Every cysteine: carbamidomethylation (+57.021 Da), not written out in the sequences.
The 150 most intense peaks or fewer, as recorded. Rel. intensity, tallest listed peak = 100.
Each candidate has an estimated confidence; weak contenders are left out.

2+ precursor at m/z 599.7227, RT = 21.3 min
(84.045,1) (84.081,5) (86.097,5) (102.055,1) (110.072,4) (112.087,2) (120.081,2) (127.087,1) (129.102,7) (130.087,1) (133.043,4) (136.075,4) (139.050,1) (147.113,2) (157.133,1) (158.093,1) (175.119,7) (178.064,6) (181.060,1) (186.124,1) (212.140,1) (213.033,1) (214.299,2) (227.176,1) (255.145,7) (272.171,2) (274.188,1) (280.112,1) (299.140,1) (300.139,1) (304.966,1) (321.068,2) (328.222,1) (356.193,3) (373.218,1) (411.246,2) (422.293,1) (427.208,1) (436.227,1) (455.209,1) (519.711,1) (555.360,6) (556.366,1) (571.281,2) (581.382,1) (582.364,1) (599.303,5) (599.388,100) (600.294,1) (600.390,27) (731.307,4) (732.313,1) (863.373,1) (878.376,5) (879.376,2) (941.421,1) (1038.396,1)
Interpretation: CCFCCHVR [99%]
Monoisotopic mass: 1197.4300 Da
Error: +0.7 ppm
Explained intensity: 16%
Bond coverage: 7 of 7
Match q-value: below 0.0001
Taxon: Dreissena polymorpha
Stretches of unproven order: none
Fragment assignments: y(1) at 175.119, y(2) at 274.188, y(3) at 411.246, y(4) at 571.281, y(5) at 731.307, y(6) at 878.376, y(7) at 1038.396, y(7)^2 at 519.711, b(2) at 321.068, y(1)-NH3 at 158.093, a(1) at 133.043, immonium H at 110.072, immonium R-NH3 at 112.087, immonium F at 120.081, y(5) M+1 at 732.313, y(6) M+1 at 879.376

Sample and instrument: The biological source of the sample is Dreissena polymorpha. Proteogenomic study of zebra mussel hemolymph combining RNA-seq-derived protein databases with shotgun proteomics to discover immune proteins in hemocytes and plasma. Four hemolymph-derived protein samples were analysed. Digestion was done with trypsin. Instrument of acquisition: Q Exactive.